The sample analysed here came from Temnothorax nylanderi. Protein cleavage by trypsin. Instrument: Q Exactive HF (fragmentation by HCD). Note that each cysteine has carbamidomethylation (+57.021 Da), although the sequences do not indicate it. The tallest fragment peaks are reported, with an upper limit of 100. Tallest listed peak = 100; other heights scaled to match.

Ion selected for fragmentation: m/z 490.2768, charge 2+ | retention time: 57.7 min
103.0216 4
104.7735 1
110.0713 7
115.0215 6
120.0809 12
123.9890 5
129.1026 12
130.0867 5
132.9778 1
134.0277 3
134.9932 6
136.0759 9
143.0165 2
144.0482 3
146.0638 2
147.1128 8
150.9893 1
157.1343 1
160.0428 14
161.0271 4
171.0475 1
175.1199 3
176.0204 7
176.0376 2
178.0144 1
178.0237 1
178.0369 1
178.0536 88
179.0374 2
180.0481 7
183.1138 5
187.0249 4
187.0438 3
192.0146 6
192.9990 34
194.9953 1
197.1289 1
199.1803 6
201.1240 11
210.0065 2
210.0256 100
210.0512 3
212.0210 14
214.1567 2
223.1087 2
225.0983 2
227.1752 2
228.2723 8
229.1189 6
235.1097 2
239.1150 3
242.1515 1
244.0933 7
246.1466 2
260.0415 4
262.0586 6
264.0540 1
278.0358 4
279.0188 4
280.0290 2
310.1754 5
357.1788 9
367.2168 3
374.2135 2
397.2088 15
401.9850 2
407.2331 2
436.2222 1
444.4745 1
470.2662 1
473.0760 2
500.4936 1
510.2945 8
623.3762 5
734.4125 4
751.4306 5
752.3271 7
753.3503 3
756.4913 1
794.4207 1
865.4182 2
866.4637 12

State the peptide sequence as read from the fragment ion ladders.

With a charge of 2+, the precursor at m/z 490.2768 amounts to 978.539 Da as a neutral molecule.

The y series goes from the C-terminus, and its starting value is water plus a proton (19.018):
y1 147.1128: +128.0950 = K
y2 310.1754: +163.0626 = Y
y3 397.2088: +87.0334 = S
y4 510.2945: +113.0857 = L/I
y5 623.3762: +113.0817 = L/I
y6 751.4306: +128.0544 = Q
y7 866.4637: +115.0331 = D
Delta mass, final y ion to intact peptide (MH+): 113.08 = L/I

b series, read from the N-terminus, beginning at a proton (1.007):
b2 229.1189: +228.1116 = maybe D + L/I, or E + V, or M + P; order not shown
b3 357.1788: +128.0599 = Q
b4 470.2662: +113.0874 = L/I

The spectrum matches LDQIISYK, whose calculated mass is 978.539 Da. The ladders do not distinguish L from I.

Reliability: 99%
Identified fragments: 147.1128 (y1) | 310.1754 (y2) | 397.2088 (y3) | 510.2945 (y4) | 623.3762 (y5) | 751.4306 (y6) | 866.4637 (y7) | 229.1189 (b2) | 357.1788 (b3) | 470.2662 (b4) | 129.1026 (y1-H2O) | 130.0867 (y1-NH3) | 734.4125 (y6-NH3) | 367.2168 (y6-H2O^2) | 201.1240 (a2) | 136.0759 (imm Y)